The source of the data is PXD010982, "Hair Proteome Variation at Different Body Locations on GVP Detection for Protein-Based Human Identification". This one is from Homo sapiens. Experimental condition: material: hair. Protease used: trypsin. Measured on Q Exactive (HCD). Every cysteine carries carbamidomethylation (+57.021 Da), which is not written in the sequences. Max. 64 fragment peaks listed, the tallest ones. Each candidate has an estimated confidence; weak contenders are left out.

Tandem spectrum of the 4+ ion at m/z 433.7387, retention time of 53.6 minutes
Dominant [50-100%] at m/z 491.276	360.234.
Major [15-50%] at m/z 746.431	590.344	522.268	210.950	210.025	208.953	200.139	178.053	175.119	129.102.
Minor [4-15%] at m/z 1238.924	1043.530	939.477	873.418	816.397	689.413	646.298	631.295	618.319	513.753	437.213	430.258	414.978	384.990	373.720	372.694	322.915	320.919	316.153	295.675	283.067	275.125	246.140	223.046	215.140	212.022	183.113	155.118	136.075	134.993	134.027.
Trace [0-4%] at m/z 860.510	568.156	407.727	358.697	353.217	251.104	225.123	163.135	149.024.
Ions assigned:
y1	175.119
a2	200.139
y4²⁺	246.140
int(HH)	275.125
y5²⁺	295.675
b5²⁺	316.153
y3	360.234
b6²⁺	372.694
y7²⁺	373.720
y8²⁺	430.258
b7²⁺	437.213
y4	491.276
b9-NH3²⁺	513.753
b9²⁺	522.268
y5	590.344
b5	631.295
y6	689.413
y7	746.431
b7	873.418
b9	1043.530
Peptide matches:
  NLHHELELGVVMGKR, probability 0.99
Modifications: none; Elemental formula: C75H126N24O21S; Monoisotopic mass: 1730.9250 Da; Mass error: +0.4 ppm; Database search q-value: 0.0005; Measured neutral mass: 1730.926 Da